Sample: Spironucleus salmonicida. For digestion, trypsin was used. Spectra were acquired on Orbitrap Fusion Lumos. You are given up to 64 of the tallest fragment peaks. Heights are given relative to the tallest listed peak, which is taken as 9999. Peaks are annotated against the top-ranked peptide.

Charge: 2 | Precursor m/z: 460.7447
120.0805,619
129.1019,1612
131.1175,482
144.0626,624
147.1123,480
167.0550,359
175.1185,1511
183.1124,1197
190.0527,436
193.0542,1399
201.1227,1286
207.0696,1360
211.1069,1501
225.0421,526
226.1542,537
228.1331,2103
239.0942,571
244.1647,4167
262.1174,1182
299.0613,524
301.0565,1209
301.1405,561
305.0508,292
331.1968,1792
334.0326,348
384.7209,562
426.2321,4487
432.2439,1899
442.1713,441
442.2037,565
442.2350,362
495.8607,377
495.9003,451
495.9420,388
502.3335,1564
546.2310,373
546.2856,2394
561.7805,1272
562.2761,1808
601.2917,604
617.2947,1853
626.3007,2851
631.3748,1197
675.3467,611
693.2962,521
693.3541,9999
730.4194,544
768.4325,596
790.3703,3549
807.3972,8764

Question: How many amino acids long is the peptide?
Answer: Peptide length = 8 residues.

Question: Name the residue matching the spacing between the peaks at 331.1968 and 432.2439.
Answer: For a gap of 101.0471, the match is threonine (T), with residue mass 101.0477.

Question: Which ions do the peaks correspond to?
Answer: 147.1123 y1; 244.1647 y2; 331.1968 y3; 432.2439 y4; 546.2856 y5; 693.3541 y6; 807.3972 y7; 228.1331 b2; 129.1019 y1-H2O; 226.1542 y2-H2O; 675.3467 y6-H2O; 790.3703 y7-NH3; 211.1069 b2-NH3; 262.1174 int(NF); 120.0805 imm F

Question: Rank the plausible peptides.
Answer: INFNTSPK
Confidence: high

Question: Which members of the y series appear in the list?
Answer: y1, y2, y3, y4, y5, y6 and y7.